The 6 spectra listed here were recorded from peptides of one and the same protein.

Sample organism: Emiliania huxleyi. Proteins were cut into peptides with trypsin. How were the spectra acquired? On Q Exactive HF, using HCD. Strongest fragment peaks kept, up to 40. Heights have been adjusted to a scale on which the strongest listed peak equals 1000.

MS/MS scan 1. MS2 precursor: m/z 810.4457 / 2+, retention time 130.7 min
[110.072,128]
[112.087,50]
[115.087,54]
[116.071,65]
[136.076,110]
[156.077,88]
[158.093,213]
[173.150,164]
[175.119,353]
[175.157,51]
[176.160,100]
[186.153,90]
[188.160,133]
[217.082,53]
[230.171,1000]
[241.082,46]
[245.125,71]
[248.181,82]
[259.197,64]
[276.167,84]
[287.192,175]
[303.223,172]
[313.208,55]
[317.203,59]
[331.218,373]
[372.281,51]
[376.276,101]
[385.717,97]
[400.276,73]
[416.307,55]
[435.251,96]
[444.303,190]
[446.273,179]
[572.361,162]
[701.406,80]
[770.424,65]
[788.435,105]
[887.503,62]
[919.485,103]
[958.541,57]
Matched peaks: 175.119 = y1, 446.273 = y4, 919.485 = y9, 331.218 = b1, 444.303 = b2, 572.361 = b3, 701.406 = b4, 788.435 = b5, 887.503 = b6, 958.541 = b7, 158.093 = y1-NH3, 245.125 = y2-NH3, 770.424 = b5-H2O, 303.223 = a1, 416.307 = a2, 217.082 = ES internal, 112.087 = imm R-NH3, 230.171 = whole tag
Ranked matches: {"[TMT6plex]-TLQESVASELASR": "firm, 99%"}

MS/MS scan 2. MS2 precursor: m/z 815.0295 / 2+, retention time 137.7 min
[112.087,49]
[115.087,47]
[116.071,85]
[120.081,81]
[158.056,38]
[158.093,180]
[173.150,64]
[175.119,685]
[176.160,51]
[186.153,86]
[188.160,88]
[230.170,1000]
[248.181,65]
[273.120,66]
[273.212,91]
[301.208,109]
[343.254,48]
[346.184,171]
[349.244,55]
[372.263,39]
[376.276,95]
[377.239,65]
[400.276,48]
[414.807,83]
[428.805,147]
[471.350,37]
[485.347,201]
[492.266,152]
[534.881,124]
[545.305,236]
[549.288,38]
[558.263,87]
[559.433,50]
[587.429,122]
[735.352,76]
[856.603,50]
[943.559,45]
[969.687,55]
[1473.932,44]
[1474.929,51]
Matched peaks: 175.119 = y1, 943.559 = y9, 587.429 = b1, 856.603 = b4, 969.687 = b5, 485.347 = b5(2+), 534.881 = b6(2+), 158.093 = y1-NH3, 273.120 = y2-NH3, 559.433 = a1, 112.087 = imm R-NH3, 230.170 = whole tag
Ranked matches: {"[TMT6plex]-K[TMT6plex]VGLLVITGDR": "firm, 99%"}

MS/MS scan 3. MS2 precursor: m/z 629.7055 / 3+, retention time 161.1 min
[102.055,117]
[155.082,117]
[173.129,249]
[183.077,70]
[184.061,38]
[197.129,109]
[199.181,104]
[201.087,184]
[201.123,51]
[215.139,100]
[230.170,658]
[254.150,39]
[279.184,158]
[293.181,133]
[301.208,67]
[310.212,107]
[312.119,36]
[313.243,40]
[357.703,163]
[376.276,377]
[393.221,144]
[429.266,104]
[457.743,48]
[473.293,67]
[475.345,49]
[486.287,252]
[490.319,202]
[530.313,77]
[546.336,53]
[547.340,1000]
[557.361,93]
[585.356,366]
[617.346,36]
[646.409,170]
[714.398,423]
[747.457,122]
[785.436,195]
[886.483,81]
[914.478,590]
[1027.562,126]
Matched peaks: 376.276 = y1, 490.319 = y2, 547.340 = y3, 646.409 = y4, 747.457 = y5, 301.208 = b1, 429.266 = b2, 486.287 = b3, 585.356 = b4, 714.398 = b5, 785.436 = b6, 914.478 = b7, 1027.562 = b8, 473.293 = y2-NH3, 530.313 = y3-NH3, 557.361 = a4, 886.483 = a7, 173.129 = TV-CO internal, 183.077 = EA-H2O internal, 197.129 = IT-H2O internal, 201.087 = EA internal, 201.123 = TV internal, 215.139 = IT internal, 102.055 = imm E, 230.170 = whole tag
Ranked matches: {"[TMT6plex]-AQGVEAELITVGNK[TMT6plex]": "firm, 99%"}

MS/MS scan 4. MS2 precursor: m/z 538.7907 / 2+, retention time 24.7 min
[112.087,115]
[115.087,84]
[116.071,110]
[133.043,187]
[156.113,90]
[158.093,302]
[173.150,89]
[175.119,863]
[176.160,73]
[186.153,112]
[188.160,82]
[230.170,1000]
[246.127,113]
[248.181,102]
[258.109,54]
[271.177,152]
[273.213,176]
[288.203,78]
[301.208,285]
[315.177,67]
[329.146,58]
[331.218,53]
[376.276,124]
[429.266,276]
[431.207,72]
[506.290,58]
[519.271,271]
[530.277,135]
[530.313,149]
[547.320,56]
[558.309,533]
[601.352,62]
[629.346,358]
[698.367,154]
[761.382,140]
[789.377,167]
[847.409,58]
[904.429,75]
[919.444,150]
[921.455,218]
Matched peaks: 175.119 = y1, 288.203 = y2, 519.271 = y4, 301.208 = b1, 429.266 = b2, 558.309 = b3, 629.346 = b4, 789.377 = b5, 158.093 = y1-NH3, 271.177 = y2-NH3, 431.207 = y3-NH3, 273.213 = a1, 530.313 = a3, 601.352 = a4, 761.382 = a5, 530.277 = precursor-NH3(2+), 258.109 = QE internal, 329.146 = QEA internal, 112.087 = imm R-NH3, 133.043 = imm C(cam), 230.170 = whole tag
Ranked matches: {"[TMT6plex]-AQEAC[Carbamidomethyl]LR": "firm, 99%"}

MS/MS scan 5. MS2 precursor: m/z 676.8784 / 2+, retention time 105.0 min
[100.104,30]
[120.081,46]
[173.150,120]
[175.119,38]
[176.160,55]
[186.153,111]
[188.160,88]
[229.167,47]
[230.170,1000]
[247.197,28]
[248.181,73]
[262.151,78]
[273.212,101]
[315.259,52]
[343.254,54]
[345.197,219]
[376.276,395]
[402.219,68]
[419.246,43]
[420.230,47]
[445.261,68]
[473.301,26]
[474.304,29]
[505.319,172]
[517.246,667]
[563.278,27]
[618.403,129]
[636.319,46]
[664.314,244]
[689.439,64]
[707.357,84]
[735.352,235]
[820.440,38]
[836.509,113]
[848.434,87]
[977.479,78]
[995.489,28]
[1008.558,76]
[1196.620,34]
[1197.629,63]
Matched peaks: 376.276 = y1, 505.319 = y2, 618.403 = y3, 689.439 = y4, 836.509 = y5, 1008.558 = y7, 345.197 = b1, 402.219 = b2, 517.246 = b3, 664.314 = b4, 735.352 = b5, 848.434 = b6, 977.479 = b7, 636.319 = a4, 707.357 = a5, 820.440 = a6, 120.081 = imm F, 230.170 = whole tag
Ranked matches: {"[TMT6plex]-DGDFAIEK[TMT6plex]": "firm, 99%"}

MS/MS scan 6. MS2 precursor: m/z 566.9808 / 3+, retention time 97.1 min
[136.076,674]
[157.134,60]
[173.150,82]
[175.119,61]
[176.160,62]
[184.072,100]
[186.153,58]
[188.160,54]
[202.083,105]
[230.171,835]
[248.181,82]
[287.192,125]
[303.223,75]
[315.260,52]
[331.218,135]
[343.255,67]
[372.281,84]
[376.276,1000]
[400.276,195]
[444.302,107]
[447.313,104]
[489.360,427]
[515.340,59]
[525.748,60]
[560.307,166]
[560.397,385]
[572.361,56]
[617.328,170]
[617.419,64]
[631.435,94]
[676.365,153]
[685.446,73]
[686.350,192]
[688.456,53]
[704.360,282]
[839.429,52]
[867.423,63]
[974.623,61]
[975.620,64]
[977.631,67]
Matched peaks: 376.276 = y1, 489.360 = y2, 560.397 = y3, 631.435 = y4, 287.192 = b1, 400.276 = b2, 560.307 = b3, 617.328 = b4, 704.360 = b5, 867.423 = b6, 686.350 = b5-H2O, 372.281 = a2, 676.365 = a5, 839.429 = a6, 184.072 = NS-H2O internal, 202.083 = NS internal, 136.076 = imm Y, 230.171 = whole tag
Ranked matches: {"[TMT6plex]-GLC[Carbamidomethyl]GSYNSAAIK[TMT6plex]": "firm, 99%"}

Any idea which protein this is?
F-ATPase gamma subunit (ATPase, R1DKU4).

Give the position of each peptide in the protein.
AQEACLR (72-78), KVGLLVITGDR (114-124), GLCGSYNSAAIK (125-136), AQGVEAELITVGNK (147-160), DGDFAIEK (256-263), TLQESVASELASR (303-315).

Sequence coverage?
65 of the 359 residues, or 18%.